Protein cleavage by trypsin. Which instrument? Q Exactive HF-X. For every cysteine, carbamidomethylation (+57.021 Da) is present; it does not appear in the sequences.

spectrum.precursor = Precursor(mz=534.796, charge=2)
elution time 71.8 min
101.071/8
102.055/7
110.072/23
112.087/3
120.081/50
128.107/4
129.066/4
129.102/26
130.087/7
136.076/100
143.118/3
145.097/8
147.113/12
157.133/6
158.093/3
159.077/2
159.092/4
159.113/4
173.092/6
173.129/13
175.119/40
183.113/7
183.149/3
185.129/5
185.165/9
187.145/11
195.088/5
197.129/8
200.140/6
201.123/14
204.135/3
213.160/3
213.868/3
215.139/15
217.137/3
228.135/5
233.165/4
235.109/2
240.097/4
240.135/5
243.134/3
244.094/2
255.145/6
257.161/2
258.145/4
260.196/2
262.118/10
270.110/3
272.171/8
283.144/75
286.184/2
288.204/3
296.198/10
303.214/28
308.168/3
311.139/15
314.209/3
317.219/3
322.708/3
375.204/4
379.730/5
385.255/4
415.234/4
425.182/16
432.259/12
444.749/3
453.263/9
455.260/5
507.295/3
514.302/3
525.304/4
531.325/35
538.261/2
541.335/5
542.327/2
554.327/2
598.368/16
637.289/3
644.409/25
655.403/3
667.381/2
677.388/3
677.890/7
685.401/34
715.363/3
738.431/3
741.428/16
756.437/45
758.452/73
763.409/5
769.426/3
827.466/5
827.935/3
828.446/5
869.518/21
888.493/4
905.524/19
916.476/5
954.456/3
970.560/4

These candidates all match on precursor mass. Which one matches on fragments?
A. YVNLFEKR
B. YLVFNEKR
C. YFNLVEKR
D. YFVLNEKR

Answer: C (YFNLVEKR). Count the b and y ions that match: 5 for A, 5 for B, 13 for C and 8 for D.

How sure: very high, 99%
Fragment matches:
* 175.119 = y_1
* 303.214 = y_2
* 432.259 = y_3
* 531.325 = y_4
* 644.409 = y_5
* 322.708 = y_5++
* 758.452 = y_6
* 379.730 = y_6++
* 905.524 = y_7
* 453.263 = y_7++
* 311.139 = b_2
* 425.182 = b_3
* 538.261 = b_4
* 158.093 = y_1-NH3
* 286.184 = y_2-NH3
* 415.234 = y_3-NH3
* 514.302 = y_4-NH3
* 257.161 = y_4-H2O++
* 741.428 = y_6-NH3
* 888.493 = y_7-NH3
* 444.749 = y_7-NH3++
* 283.144 = a_2
* 185.165 = internal LV-CO
* 200.140 = internal NL-CO
* 213.160 = internal LV
* 228.135 = internal NL
* 240.135 = internal EK-H2O
* 258.145 = internal EK
* 262.118 = internal FN
* 375.204 = internal FNL
* 102.055 = imm(E)
* 112.087 = imm(R-NH3)
* 120.081 = imm(F)
* 136.076 = imm(Y)